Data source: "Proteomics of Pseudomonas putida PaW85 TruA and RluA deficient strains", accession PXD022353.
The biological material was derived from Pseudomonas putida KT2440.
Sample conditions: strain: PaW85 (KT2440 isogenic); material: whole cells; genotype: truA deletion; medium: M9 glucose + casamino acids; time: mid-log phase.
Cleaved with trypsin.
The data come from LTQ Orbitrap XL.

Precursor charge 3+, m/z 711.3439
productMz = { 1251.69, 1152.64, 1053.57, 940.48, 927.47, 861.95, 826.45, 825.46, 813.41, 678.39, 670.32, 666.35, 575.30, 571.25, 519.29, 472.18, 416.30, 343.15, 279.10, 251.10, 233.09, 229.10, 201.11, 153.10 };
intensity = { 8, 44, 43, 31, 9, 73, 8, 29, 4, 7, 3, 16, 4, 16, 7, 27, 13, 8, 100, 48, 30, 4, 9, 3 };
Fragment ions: y3 416.30; y5 678.39; y6 825.46; y7 940.48; y8 1053.57; y9 1152.64; y10 1251.69; y13++ 813.41; y14++ 861.95; y15++ 927.47; b2 279.10; a2 251.10; int. MP-CO 201.11; int. MP 229.10; int. PMNE 472.18; int. PMNEV 571.25; int. PMNEVV 670.32
Sequences that fit:
1. YDMPMNEVVLDFFDRLK (confidence 0.99)
PTMs: none
Molecular formula: C97H146N22O28S2
Precursor mass error: -0.9 ppm
Bond coverage: 10 of 16
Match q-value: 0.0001
Species: Pseudomonas putida
Measured neutral mass: 2131.010 Da
Residues whose order the peaks leave open: Y1-D2, M5-E7, F13-D14, R15-K17